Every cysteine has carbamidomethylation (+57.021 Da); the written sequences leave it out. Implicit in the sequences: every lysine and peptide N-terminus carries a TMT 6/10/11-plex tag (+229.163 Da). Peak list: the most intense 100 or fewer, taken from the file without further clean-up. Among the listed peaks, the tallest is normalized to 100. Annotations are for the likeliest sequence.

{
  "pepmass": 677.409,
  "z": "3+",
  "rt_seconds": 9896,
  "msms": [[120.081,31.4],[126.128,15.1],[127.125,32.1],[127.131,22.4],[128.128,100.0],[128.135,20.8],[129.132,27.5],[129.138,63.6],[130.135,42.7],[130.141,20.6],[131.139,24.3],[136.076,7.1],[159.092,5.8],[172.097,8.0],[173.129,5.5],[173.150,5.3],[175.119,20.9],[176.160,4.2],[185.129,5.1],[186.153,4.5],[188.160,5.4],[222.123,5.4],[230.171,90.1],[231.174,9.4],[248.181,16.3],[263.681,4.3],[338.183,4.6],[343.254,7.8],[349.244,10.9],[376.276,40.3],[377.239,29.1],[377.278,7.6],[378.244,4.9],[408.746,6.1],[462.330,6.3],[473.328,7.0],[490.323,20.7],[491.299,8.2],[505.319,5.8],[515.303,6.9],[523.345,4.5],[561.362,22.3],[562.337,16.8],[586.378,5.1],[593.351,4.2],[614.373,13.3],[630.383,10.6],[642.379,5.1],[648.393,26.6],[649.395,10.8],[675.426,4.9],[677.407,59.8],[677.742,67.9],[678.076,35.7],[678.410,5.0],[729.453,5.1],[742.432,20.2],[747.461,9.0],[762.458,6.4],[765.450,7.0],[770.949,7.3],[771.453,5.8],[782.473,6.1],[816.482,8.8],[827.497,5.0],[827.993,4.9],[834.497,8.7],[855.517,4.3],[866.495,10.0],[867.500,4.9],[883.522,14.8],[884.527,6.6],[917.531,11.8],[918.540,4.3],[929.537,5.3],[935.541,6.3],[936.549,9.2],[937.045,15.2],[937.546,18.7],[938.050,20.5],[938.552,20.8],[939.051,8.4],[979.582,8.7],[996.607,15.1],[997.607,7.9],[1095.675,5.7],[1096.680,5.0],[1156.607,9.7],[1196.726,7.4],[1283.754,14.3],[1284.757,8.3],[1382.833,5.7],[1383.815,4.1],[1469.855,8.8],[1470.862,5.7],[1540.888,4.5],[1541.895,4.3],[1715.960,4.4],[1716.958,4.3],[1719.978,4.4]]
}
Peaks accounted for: 120.081 [immonium F], 126.128 [tag reporter], 127.125 [tag reporter], 127.131 [tag reporter], 128.128 [tag reporter], 128.135 [tag reporter], 129.132 [tag reporter], 129.138 [tag reporter], 130.135 [tag reporter], 130.141 [tag reporter], 131.139 [tag reporter], 136.076 [immonium Y], 175.119 [y(1)], 185.129 [internal LA], 230.171 [cleaved tag], 231.174 [cleaved tag 13C], 338.183 [y(2)], 349.244 [a(1)], 377.239 [b(1)], 378.244 [b(1) 13C], 462.330 [a(2)], 490.323 [b(2)], 561.362 [b(3)], 630.383 [b(4)-18], 642.379 [y(9)(2+)], 648.393 [b(4)], 649.395 [b(4) 13C], 677.407 [precursor(3+)], 677.742 [precursor(3+) 13C], 678.076 [precursor(3+) 13C2], 678.410 [precursor(3+) 13C3], 729.453 [b(5)-18], 747.461 [b(5)], 765.450 [y(4)-17], 770.949 [y(12)(2+)], 771.453 [y(12)(2+) 13C], 782.473 [y(4)], 816.482 [b(6)-18], 827.497 [y(13)(2+)], 827.993 [y(13)(2+) 13C], 834.497 [b(6)], 866.495 [y(5)-17], 867.500 [y(5)-17 13C], 883.522 [y(5)], 884.527 [y(5) 13C], 917.531 [b(7)-18], 918.540 [b(7)-18 13C], 935.541 [b(7)], 979.582 [y(6)-17], 996.607 [y(6)], 997.607 [y(6) 13C], 1095.675 [y(7)], 1096.680 [y(7) 13C], 1196.726 [y(8)], 1283.754 [y(9)], 1284.757 [y(9) 13C], 1382.833 [y(10)], 1469.855 [y(11)], 1470.862 [y(11) 13C], 1540.888 [y(12)], 1541.895 [y(12) 13C]
Best hit: FLASVSTVLTSKYR
Est. probability: 99%
Theoretical neutral mass: 2029.1978 Da
Share of listed intensity explained: 75%
Taxon: Homo sapiens
Order not fixed by the main ion series: S11-K12

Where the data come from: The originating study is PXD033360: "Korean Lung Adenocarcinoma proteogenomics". Origin (species): Homo sapiens. The sample: material: lung tissue; clinical group: never-smoker lung adenocarcinoma without EGFR or ALK alteration; extract: tryptic peptides, high-pH reversed-phase fraction, global proteome; fraction: 9. Digested with trypsin. For these measurements the instrument was Q Exactive and fragmentation was done by HCD.